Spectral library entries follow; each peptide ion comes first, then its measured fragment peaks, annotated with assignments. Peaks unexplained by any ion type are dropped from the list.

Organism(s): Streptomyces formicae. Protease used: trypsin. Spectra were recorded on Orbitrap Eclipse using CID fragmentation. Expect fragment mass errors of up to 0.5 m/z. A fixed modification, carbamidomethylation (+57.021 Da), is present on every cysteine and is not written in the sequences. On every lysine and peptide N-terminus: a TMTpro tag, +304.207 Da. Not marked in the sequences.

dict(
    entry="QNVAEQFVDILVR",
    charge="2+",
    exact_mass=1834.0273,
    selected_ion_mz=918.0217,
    mass=[500.41, 646.38, 717.42, 844.55, 846.46, 861.53, 974.63, 989.57, 1118.60, 1189.65, 1220.61, 1288.73, 1335.70, 1402.84],
    rel_int=[734, 294, 235, 981, 374, 210, 258, 275, 210, 507, 194, 215, 1000, 448],
    assignment=["y4+", "b3+", "b4+", "y7-NH3+", "b5+", "y7+", "b6+", "y8+", "y9+", "y10+", "b8+", "y11+", "b9+", "y12+"]
)
P(correct): 99%

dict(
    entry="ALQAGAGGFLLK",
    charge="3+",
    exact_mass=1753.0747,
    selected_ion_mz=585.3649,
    mass=[408.71, 437.25, 451.29, 452.33, 465.74, 525.31, 539.32, 546.38, 564.38, 565.40, 595.82, 652.39, 677.49, 678.42, 816.43, 873.44, 930.54, 931.58],
    rel_int=[27, 74, 861, 73, 388, 108, 622, 25, 554, 83, 430, 1000, 148, 36, 35, 19, 72, 22],
    assignment=["b6++", "b7++", "y1+", "y1+ 13C", "b8++", "y8-NH3++ or y8-H2O++", "b9++", "y2-H2O+", "y2+", "y2+ 13C", "b10++", "b11++", "y3+", "y3+ 13C", "b6+", "b7+", "b8+", "b8+ 13C"]
)
P(correct): 99%

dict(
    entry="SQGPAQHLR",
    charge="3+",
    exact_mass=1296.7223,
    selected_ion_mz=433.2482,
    mass=[175.12, 288.19, 337.66, 361.16, 373.16, 389.73, 392.31, 425.18, 427.56, 505.74, 520.29, 553.33, 554.40, 562.29, 577.32, 578.33, 624.37, 721.44, 745.41, 778.40],
    rel_int=[123, 251, 186, 811, 171, 493, 132, 596, 723, 236, 299, 477, 114, 171, 1000, 109, 280, 233, 100, 106],
    assignment=["y1+", "y2+", "b4++", "y6++", "b5++", "y7++", "b1+", "y3+", "precursor-H2O+++", "b7++", "b2+", "y4+", "y4+ 13C", "b8++", "b3+", "b3+ 13C", "y5+", "y6+", "b5+", "y7+"]
)
P(correct): 99%

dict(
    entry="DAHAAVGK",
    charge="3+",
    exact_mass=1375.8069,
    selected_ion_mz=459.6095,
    mass=[314.69, 350.21, 385.72, 420.36, 435.26, 451.27, 453.84, 479.25, 508.34, 509.25, 607.42, 608.39, 628.38, 678.46, 679.40],
    rel_int=[285, 604, 1000, 349, 702, 212, 76, 261, 860, 128, 362, 77, 73, 178, 77],
    assignment=["b3++", "b4++", "b5++", "b1+", "b6++", "y1+", "precursor-H2O+++", "y7++", "y2+", "y2+ 13C", "y3+", "y3+ 13C", "b3+", "y4+", "y4+ 13C"]
)
P(correct): 99%